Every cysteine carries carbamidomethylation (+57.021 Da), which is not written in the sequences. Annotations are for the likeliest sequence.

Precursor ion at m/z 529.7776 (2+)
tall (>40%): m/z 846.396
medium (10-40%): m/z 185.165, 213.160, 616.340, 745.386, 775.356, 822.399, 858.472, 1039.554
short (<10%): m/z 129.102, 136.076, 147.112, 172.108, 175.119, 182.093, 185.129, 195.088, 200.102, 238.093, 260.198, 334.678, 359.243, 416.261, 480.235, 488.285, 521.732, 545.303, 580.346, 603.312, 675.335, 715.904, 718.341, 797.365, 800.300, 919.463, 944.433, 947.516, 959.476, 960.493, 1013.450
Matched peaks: y1 175.119; y3 359.243; y4 488.285; y5 603.312; y6 718.341; y7 775.356; y8 846.396; y9 959.476; y9(2+) 480.235; b2 213.160; a2 185.165; internal LA 185.129
Proposed sequence: VLAGDDEALR
Assignment confidence: almost certain
Mods: none | Calculated mass: 1057.5404 Da | Share of listed intensity explained: 58% | Residues the ladder does not order: A8-L9

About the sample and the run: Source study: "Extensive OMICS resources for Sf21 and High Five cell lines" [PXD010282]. The study's record names Spodoptera frugiperda and Trichoplusia ni. The sample: strain: High Five; material: cells; extract: tryptic peptides, high pH reversed-phase prefractionated; method: MaxQuant Andromeda peak list, HCD FTMS. The protease here was trypsin. Peaks come from MaxQuant's processed lists, in which most multiply charged fragments are given as 1+.